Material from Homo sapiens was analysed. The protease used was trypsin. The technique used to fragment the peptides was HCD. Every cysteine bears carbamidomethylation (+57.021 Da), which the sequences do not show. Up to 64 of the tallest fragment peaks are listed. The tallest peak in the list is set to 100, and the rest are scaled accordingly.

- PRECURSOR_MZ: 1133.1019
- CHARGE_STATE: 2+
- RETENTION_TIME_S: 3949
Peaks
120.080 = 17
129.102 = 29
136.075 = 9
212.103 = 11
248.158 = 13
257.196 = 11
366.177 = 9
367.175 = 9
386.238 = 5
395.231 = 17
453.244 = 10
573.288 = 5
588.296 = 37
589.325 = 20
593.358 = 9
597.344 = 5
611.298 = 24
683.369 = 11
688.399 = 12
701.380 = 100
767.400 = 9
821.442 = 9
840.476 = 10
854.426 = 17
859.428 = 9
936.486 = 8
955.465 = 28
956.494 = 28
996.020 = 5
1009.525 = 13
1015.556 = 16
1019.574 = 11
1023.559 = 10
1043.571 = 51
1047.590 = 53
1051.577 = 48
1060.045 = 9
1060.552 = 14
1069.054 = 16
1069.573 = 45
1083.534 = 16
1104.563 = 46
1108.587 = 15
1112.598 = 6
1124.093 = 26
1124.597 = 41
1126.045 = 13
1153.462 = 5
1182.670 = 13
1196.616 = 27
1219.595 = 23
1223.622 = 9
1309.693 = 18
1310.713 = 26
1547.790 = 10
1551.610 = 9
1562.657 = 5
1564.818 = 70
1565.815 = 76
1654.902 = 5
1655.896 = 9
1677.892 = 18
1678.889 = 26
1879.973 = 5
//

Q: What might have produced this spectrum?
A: KKESDLPSAILQTSGVSEFTK [secure]

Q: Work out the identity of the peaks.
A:
701.380	b6
1565.815	y15 isotope
1564.818	y15
1051.577	b10-H2O
1069.573	b10
1124.597	prec-NH3++
588.296	b5
129.102	y1-H2O
955.465	y9
956.494	b9
1196.616	y11
1310.713	b12
1124.093	prec-H2O++
1678.889	y16 isotope
611.298	y5
1309.693	y12
1677.892	y16
854.426	y8
395.231	y3
120.080	immonium F
1069.054	y20++
1083.534	y10
1060.552	y20-NH3++
248.158	y2
1182.670	b11
1009.525	b19++
683.369	b6-H2O
257.196	b2
1547.790	y15-NH3
767.400	y7
1060.045	b20++
1655.896	b16 isotope
386.238	b3
1654.902	b16
1879.973	y18
996.020	y19-H2O++

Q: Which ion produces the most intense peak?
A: The ion at m/z 701.380 is b6, corresponding to the first 6 residues (KKESDL), charge 1+.

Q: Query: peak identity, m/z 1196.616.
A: m/z 1196.616 is identified as y11, representing the last 11 residues (LQTSGVSEFTK), charge 1+.

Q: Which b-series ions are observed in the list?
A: b2, b3, b5, b6, b9, b10, b11, b12, b16, b19 and b20.

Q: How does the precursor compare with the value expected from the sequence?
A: The expected m/z is 1133.1023, making the error -0.3 ppm.